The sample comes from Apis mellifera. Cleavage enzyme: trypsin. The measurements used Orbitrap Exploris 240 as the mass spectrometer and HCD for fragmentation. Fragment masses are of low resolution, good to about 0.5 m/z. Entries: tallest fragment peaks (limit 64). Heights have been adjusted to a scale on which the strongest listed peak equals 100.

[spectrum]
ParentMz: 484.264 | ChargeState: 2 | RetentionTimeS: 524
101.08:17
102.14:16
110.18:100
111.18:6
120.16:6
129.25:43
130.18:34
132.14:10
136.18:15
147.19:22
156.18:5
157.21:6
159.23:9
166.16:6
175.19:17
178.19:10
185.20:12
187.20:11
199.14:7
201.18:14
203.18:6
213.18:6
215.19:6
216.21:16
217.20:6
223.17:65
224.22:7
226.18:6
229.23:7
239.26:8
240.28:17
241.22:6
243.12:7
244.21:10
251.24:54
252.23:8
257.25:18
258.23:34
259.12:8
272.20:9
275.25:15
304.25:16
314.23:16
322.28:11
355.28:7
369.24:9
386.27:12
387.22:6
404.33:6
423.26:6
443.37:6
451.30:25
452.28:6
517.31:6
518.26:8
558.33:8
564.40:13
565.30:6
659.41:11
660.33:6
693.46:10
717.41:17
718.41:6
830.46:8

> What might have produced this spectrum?
#1 HLAEIEQK | almost certain

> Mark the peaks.
129.25,y1-H2O
147.19,y1
223.17,a2
251.24,b2
257.25,y2-H2O
258.23,y2-NH3
275.25,y2
304.25,b3-H2O
322.28,b3
386.27,y3-H2O
404.33,y3
423.26,a4
451.30,b4
452.28,b4 iso1
517.31,y4
564.40,b5
565.30,b5 iso1
693.46,b6
717.41,y6
718.41,y6 iso1
830.46,y7

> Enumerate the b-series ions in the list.
b2, b3, b4, b5 and b6.